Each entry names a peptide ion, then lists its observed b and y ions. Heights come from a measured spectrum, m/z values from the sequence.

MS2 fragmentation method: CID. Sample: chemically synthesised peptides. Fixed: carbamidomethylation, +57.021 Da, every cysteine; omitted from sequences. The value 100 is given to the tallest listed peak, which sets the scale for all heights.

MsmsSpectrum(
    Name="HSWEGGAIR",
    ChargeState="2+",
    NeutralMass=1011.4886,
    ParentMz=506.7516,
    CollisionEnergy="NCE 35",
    mz_array=[175.119,225.098,237.145,270.614,288.203,299.124,301.666,327.635,359.240,363.154,394.706,411.178,416.262,419.696,438.222,473.283,540.220,597.242,602.326,654.263,725.300,788.405,838.384,875.437],
    intensity_array=[4,42,1,1,1,1,1,1,1,7,1,6,3,1,1,29,11,1,33,1,4,100,6,72],
    ann=["y1","b2","y5++","b4++","y2","b5++","y6++","b6++","y3","b7++","y7++","b3","y4","b8++","y8++","y5","b4","b5","y6","b6","b7","y7","b8","y8"]
)

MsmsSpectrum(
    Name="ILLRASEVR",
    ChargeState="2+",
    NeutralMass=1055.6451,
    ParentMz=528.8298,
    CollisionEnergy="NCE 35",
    mz_array=[175.119,227.175,274.187,281.153,284.202,340.259,359.204,392.240,403.230,415.746,441.774,472.288,490.262,496.361,561.299,567.398,654.430,717.400,783.472,830.484,882.541,943.568],
    intensity_array=[11,4,77,1,1,1,1,1,2,2,1,1,3,7,7,1,4,1,100,1,13,1],
    ann=["y1","b2","y2","y5++","b5++","b3","y6++","b7++","y3","y7++","b8++","y8++","y4","b4","y5","b5","b6","y6","b7","y7","b8","y8"]
)

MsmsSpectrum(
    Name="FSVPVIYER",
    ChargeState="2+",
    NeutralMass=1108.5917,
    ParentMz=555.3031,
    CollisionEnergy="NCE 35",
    mz_array=[175.119,235.108,304.162,334.176,340.192,388.719,431.229,438.253,467.225,481.769,530.297,580.309,643.381,679.377,776.430,806.445,875.499,935.487,962.531],
    intensity_array=[1,4,1,4,1,23,1,22,6,1,1,5,1,2,100,1,7,1,1],
    ann=["y1","b2","y2","b3","y5++","y6++","b4","y7++","y3","y8++","b5","y4","b6","y5","y6","b7","y7","b8","y8"]
)

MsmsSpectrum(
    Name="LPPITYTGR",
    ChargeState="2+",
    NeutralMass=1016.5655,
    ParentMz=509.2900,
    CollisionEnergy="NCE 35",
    mz_array=[175.119,211.144,232.140,299.153,308.197,333.188,355.695,404.222,421.281,452.748,496.251,522.329,597.299,685.392,710.383,786.440,807.436,843.461,904.489],
    intensity_array=[1,18,1,1,2,2,1,27,5,62,6,2,11,1,3,1,100,1,1],
    ann=["y1","b2","y2","y5++","b3","y3","y6++","y7++","b4","y8++","y4","b5","y5","b6","y6","b7","y7","b8","y8"]
)

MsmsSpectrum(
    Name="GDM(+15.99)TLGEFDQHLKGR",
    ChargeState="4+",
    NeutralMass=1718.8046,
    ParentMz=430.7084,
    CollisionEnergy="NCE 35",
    mz_array=[158.445,173.056,175.119,180.621,204.131,232.140,237.163,285.159,305.693,320.091,334.182,369.722,377.196,396.204,433.898,467.581,473.319,496.898,500.770,516.593,534.223,565.291,591.244,593.802,610.378,624.253,650.344,680.796,700.868,720.287,738.437,773.354,774.385,831.899,853.464,867.355,982.382],
    intensity_array=[1,7,5,1,1,3,2,3,8,7,65,19,8,54,1,18,4,1,100,38,14,24,9,72,4,1,3,1,1,11,1,1,1,1,1,1,1],
    ann=["y4+++","b2","y1","y3++","y5+++","y2","y4++","y7+++","y5++","b3","y8+++","y6++","y9+++","y10+++","y11+++","y12+++","y4","b13+++","y8++","y13+++","b5","y9++","b6","y10++","y5","b11++","y11++","b12++","y12++","b7","y6","b14++","y13++","y14++","y7","b8","b9"]
)

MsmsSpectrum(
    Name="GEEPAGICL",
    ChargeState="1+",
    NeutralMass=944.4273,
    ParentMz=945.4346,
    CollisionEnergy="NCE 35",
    mz_array=[292.133,316.114,405.217,413.167,462.238,484.204,533.275,541.225,630.328,654.309,759.371,814.340,888.413],
    intensity_array=[2,1,1,1,2,2,1,4,85,100,12,33,1],
    ann=["y2","b3","y3","b4","y4","b5","y5","b6","y6","b7","y7","b8","y8"]
)

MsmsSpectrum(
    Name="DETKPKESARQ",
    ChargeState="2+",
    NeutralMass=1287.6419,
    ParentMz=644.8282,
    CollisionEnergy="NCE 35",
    mz_array=[245.077,286.140,303.178,346.124,350.187,359.696,374.215,408.222,458.225,461.247,472.270,474.219,522.793,571.272,571.794,587.315,590.289,699.367,718.384,815.437,828.410,915.442,943.532,986.479,1044.580,1142.580,1173.622],
    intensity_array=[5,1,2,5,1,2,2,3,2,9,10,3,39,42,42,62,9,3,5,100,4,2,3,2,3,10,1],
    ann=["b2","b5++","y2","b3","b6++","y6++","y3","y7++","b8++","y4","y8++","b4","y9++","b5","b10++","y10++","y5","b6","y6","y7","b7","b8","y8","b9","y9","b10","y10"]
)

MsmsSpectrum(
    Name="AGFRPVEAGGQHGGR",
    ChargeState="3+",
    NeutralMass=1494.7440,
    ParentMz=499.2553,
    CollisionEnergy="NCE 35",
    mz_array=[175.119,213.614,216.621,232.140,265.148,276.134,277.643,289.162,306.154,314.682,334.665,370.183,379.203,414.722,426.221,432.235,434.705,443.233,471.743,484.239,529.288,532.765,554.279,604.302,610.816,611.301,628.357,632.813,661.323,668.322,684.350,712.861,739.359,757.399,828.436,868.402,885.458,942.479,967.470,1064.523,1070.538],
    intensity_array=[5,30,1,4,3,2,2,72,19,7,36,100,17,22,96,18,7,18,12,2,4,18,14,16,6,28,24,8,5,47,17,21,21,84,26,6,19,13,1,1,23],
    ann=["y1","y4++","b4++","y2","b5++","b3","y5++","y3","y6++","b6++","y7++","y8++","b7++","b8++","y4","b4","y9++","b9++","b10++","y10++","b5","y11++","y5","b12++","y12++","y6","b6","b13++","b14++","y7","y13++","y14++","y8","b7","b8","y9","b9","b10","y10","y11","b11"]
)

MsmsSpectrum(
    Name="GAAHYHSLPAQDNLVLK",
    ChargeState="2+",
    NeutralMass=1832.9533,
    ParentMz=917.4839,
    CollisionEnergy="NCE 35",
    mz_array=[337.162,359.265,419.204,472.349,499.287,500.225,567.278,586.392,599.346,624.791,637.284,667.875,681.813,701.419,724.316,738.355,749.407,787.889,817.936,829.478,837.400,844.431,853.455,900.515,997.568,1005.490,1110.652,1133.549,1197.684,1248.576,1334.743,1475.703,1497.806,1574.771,1687.855],
    intensity_array=[11,5,1,15,8,23,2,28,7,7,28,7,18,16,28,63,8,56,26,7,61,82,24,47,100,12,17,16,91,29,64,18,16,10,10],
    ann=["b4","y3","b8++","y4","y9++","b5","b11++","y5","y11++","b12++","b6","y12++","b13++","y6","b7","b14++","y13++","b15++","y14++","y7","b8","b16++","y15++","y8","y9","b10","y10","b11","y11","b12","y12","b14","y13","b15","b16"]
)

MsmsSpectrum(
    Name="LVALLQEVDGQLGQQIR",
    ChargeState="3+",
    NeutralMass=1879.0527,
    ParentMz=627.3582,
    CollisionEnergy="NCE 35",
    mz_array=[175.119,213.160,284.197,288.203,301.174,357.716,397.281,416.262,421.746,450.257,507.770,510.365,544.320,557.304,601.342,621.826,638.424,685.855,714.426,742.397,767.466,798.939,834.457,842.484,866.535,899.506,981.562,1014.533,1038.583,1113.601,1166.642,1242.644,1279.726,1336.747,1464.806,1592.864],
    intensity_array=[2,7,5,14,6,20,12,12,4,7,10,25,29,12,100,2,12,8,27,8,18,9,44,7,20,5,8,5,3,1,26,1,3,1,1,1],
    ann=["y1","b2","b3","y2","y5++","y6++","b4","y3","y7++","y8++","y9++","b5","y4","y10++","y5","y11++","b6","y12++","y6","y13++","b7","y14++","y15++","y7","b8","y8","b9","y9","b10","y10","b11","y11","b12","b13","b14","b15"]
)

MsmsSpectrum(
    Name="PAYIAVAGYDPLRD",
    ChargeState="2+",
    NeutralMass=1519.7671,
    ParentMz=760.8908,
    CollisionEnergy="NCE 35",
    mz_array=[290.146,332.160,403.230,418.201,445.245,500.283,503.254,516.282,538.772,595.314,615.310,615.350,676.846,686.387,694.372,712.364,743.409,778.373,835.394,906.432,906.472,1005.500,1021.499,1076.537,1118.552,1189.621,1231.636,1352.684,1423.722],
    intensity_array=[2,13,3,2,12,56,1,29,1,1,62,62,3,60,24,1,16,20,100,87,87,40,30,35,1,9,3,5,1],
    ann=["y2","b3","y3","y7++","b4","y4","y9++","b5","y10++","y11++","y5","b6","y12++","b7","b13++","y13++","b8","y6","y7","y8","b9","y9","b10","y10","b11","y11","b12","y12","y13"]
)

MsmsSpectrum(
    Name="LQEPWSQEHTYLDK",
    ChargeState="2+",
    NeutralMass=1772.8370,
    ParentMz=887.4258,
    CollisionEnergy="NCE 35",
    mz_array=[242.150,262.140,371.193,375.224,453.222,468.245,517.251,538.287,560.767,568.262,639.335,654.325,700.318,702.333,741.357,756.859,766.854,776.394,814.373,830.884,905.436,998.458,1033.495,1120.527,1135.517,1236.564,1306.606,1399.628,1403.659,1512.712,1532.702,1627.739,1660.760],
    intensity_array=[1,3,20,7,1,1,1,14,1,1,15,9,2,100,5,2,38,17,17,3,11,6,10,27,11,11,7,7,87,11,15,7,1],
    ann=["b2","y2","b3","y3","y7++","b4","y8++","y4","y9++","b9++","y5","b5","b11++","y11++","b6","b12++","y12++","y6","b13++","y13++","y7","b8","y8","y9","b9","b10","y10","b11","y11","b12","y12","b13","y13"]
)